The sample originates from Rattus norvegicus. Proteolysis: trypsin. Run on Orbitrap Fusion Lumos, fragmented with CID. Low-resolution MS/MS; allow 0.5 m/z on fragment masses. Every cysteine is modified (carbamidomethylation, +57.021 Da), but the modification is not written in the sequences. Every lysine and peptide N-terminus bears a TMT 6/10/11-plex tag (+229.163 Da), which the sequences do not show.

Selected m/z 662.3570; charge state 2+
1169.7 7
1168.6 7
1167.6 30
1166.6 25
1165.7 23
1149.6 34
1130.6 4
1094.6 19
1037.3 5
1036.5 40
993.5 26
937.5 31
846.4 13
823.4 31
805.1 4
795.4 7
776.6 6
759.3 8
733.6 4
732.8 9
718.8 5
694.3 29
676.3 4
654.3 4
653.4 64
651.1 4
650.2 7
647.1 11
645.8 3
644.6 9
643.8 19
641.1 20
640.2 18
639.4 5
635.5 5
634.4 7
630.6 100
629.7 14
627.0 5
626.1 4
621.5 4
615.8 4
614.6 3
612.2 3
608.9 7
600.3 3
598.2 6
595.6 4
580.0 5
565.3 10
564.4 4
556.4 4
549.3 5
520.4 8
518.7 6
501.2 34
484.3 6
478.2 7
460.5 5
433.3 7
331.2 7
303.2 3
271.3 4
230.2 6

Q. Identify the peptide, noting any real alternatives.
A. TFSEENVIR (99%)

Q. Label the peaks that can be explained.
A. 303.2 is a1; 331.2 is b1; 478.2 is b2; 484.3 is y4-17; 501.2 is y4; 565.3 is b3; 630.6 is y5; 653.4 is precursor-18^2; 676.3 is b4-18; 694.3 is b4; 759.3 is y6; 795.4 is a5; 823.4 is b5; 846.4 is y7; 937.5 is b6; 993.5 is y8; 1036.5 is b7; 1037.3 is b7 13C; 1149.6 is b8